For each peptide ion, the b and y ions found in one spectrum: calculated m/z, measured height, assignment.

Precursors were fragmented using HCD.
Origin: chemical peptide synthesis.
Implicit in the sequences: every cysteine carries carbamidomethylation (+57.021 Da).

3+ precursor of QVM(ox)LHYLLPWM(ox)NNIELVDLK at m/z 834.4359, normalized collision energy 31
147.113:0.370 "y1"
228.134:0.120 "b2"
260.197:0.660 "y2"
313.160:0.020 "b5++"
375.170:0.060 "b3"
375.224:0.510 "y3"
394.692:0.150 "b6++"
451.234:0.090 "b7++"
474.292:0.250 "y4"
488.254:0.030 "b4"
507.776:0.060 "b8++"
556.302:0.110 "b9++"
587.376:0.260 "y5"
625.313:0.180 "b5"
649.342:0.030 "b10++"
695.855:0.100 "y11++"
716.419:0.510 "y6"
744.382:0.870 "y12++"
788.376:0.350 "b6"
800.924:0.060 "y13++"
829.503:0.320 "y7"
857.466:0.050 "y14++"
901.460:0.590 "b7"
943.546:0.190 "y8"
1014.544:1.000 "b8"
1057.589:0.450 "y9"
1204.624:0.260 "y10"
1390.703:0.070 "y11"
1487.756:0.120 "y12"

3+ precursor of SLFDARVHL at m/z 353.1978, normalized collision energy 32
132.102:0.190 "y1"
201.123:0.160 "b2"
269.161:0.390 "y2"
298.187:0.480 "y5++"
355.701:0.130 "y6++"
368.229:0.070 "y3"
429.235:0.250 "y7++"
524.330:0.060 "y4"
595.367:0.750 "y5"
710.394:1.000 "y6"
857.463:0.130 "y7"

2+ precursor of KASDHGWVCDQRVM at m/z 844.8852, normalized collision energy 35
150.058:0.020 "y1"
200.139:0.050 "b2"
249.127:0.020 "y2"
287.171:0.040 "b3"
402.198:0.210 "b4"
405.228:0.060 "y3"
533.286:1.000 "y4"
539.257:0.220 "b5"
578.746:0.020 "b10++"
596.279:0.070 "b6"
642.775:0.010 "b11++"
644.290:0.170 "y10++"
648.313:0.060 "y5"
701.803:0.020 "y11++"
720.826:0.090 "b12++"
745.319:0.090 "y12++"
770.360:0.040 "b13++"
780.838:0.090 "y13++"
782.358:0.090 "b7"
808.344:0.210 "y6"
881.426:0.060 "b8"
907.412:0.220 "y7"
1041.457:0.010 "b9"
1093.492:0.150 "y8"
1150.513:0.400 "y9"
1156.484:0.110 "b10"
1287.572:0.150 "y10"
1402.599:0.020 "y11"

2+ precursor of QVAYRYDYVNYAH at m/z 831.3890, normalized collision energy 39
156.077:1.000 "y1"
227.114:0.200 "y2"
228.134:0.060 "b2"
299.171:0.060 "b3"
390.177:0.020 "y3"
462.235:0.010 "b4"
504.220:0.020 "y4"
618.336:0.040 "b5"
781.399:0.020 "b6"
896.426:0.260 "b7"
1059.489:0.080 "b8"
1158.558:0.040 "b9"
1272.601:0.100 "b10"
1434.644:0.010 "y11"
1435.664:0.030 "b11"

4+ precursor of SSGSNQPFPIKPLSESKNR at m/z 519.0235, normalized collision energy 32
175.071:0.240 "b2"
175.119:0.020 "y1"
232.093:0.030 "b3"
252.648:0.080 "y4++"
289.162:0.030 "y2"
319.125:0.020 "b4"
360.685:0.020 "y6++"
417.257:0.020 "y3"
423.582:0.130 "y11+++"
433.168:0.020 "b5"
465.754:0.200 "y8++"
472.605:0.020 "y12+++"
504.289:0.070 "y4"
504.956:0.100 "y13+++"
529.801:0.280 "y9++"
561.226:0.100 "b6"
585.656:0.020 "y15+++"
586.343:0.040 "y10++"
614.667:0.010 "y16+++"
633.331:0.040 "y5"
633.674:0.030 "y17+++"
634.870:1.000 "y11++"
658.279:0.030 "b7"
708.404:0.140 "y12++"
720.363:0.090 "y6"
756.930:0.550 "y13++"
833.448:0.030 "y7"
877.981:0.020 "y15++"
930.500:0.510 "y8"
1058.595:0.060 "y9"
1171.679:0.010 "y10"
1268.732:0.040 "y11"

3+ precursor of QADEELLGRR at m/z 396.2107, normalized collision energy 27
175.119:0.100 "y1"
194.624:0.060 "y3++"
200.103:0.020 "b2"
251.166:0.110 "y4++"
307.708:0.330 "y5++"
372.230:0.460 "y6++"
388.242:0.070 "y3"
436.751:0.570 "y7++"
494.265:1.000 "y8++"
501.326:0.040 "y4"
506.757:0.050 "b9++"
529.783:0.300 "y9++"

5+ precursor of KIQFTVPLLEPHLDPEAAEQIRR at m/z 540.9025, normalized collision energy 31
175.119:0.070 "y1"
242.186:0.010 "b2"
286.685:0.070 "y4++"
309.684:0.070 "b5++"
351.206:0.010 "y5++"
357.196:0.020 "y9+++"
370.245:0.090 "b3"
422.243:0.090 "y7++"
478.920:0.220 "y12+++"
511.271:0.730 "y13+++"
517.313:0.080 "b4"
535.291:1.000 "y9++"
554.285:0.020 "y14+++"
572.363:0.040 "y4"
591.980:0.170 "y15+++"
592.805:0.170 "y10++"
618.361:0.350 "b5"
629.674:0.130 "y16+++"
649.347:0.310 "y11++"
662.025:0.410 "y17+++"
701.405:0.010 "y5"
717.429:0.220 "b6"
717.876:0.130 "y12++"
766.402:0.950 "y13++"
830.924:0.120 "y14++"
843.480:0.010 "y7"
887.466:0.200 "y15++"
944.008:0.040 "y16++"
1069.575:0.150 "y9"

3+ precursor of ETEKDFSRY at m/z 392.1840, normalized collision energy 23
182.081:0.030 "y1"
213.111:0.030 "y3++"
286.645:0.070 "y4++"
338.182:0.120 "y2"
344.158:0.020 "y5++"
408.206:0.270 "y6++"
425.214:1.000 "y3"
472.727:0.200 "y7++"
488.235:0.040 "b4"
523.251:0.130 "y8++"
572.283:0.170 "y4"
687.310:0.120 "y5"